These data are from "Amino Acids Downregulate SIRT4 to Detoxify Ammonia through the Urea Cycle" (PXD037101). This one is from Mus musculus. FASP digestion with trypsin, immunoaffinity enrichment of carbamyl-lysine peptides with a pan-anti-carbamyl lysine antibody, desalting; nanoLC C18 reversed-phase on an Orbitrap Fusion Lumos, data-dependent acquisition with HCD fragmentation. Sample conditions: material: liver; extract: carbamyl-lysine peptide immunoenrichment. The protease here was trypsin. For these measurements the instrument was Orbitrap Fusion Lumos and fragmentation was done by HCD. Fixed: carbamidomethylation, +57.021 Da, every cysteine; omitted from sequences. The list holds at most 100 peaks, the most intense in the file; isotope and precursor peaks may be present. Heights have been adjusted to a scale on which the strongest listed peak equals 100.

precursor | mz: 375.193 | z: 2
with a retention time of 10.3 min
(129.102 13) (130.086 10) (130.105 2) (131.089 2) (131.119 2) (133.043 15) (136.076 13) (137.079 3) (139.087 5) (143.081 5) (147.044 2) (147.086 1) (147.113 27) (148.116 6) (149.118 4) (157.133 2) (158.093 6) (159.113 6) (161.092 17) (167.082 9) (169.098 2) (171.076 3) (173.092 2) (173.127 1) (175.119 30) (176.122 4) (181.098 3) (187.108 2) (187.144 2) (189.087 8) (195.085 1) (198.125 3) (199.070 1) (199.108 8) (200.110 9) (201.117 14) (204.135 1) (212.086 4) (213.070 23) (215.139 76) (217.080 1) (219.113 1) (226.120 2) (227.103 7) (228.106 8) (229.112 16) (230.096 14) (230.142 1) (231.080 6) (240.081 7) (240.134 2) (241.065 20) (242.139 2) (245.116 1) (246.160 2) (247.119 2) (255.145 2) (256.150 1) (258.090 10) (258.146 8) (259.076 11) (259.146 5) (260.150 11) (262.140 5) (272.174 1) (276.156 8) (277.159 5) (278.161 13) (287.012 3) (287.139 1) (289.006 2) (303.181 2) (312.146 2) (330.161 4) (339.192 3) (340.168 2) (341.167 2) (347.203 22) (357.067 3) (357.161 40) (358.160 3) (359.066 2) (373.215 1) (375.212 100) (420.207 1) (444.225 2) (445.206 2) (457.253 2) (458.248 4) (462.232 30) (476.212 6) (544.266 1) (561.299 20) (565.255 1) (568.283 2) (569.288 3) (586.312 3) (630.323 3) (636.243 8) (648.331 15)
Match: TSVDTAR
Probability correct: 0.99
PTMs: none | Intensity explained: 20% | Backbone bonds with an ion: 5 of 6 | Species: Mus musculus | Neutral mass: 748.371 Da | Order not fixed by the main ion series: T5-A6
Ion assignments: 462.23 y4; 175.12 y1; 347.20 y3; 561.30 y5; 161.09 a2; 648.33 y6; 189.09 b2; 158.09 y1-NH3; 176.12 y1 isotope; 171.08 b2-H2O; 630.32 y6-H2O; 445.21 y4-NH3; 444.23 y4-H2O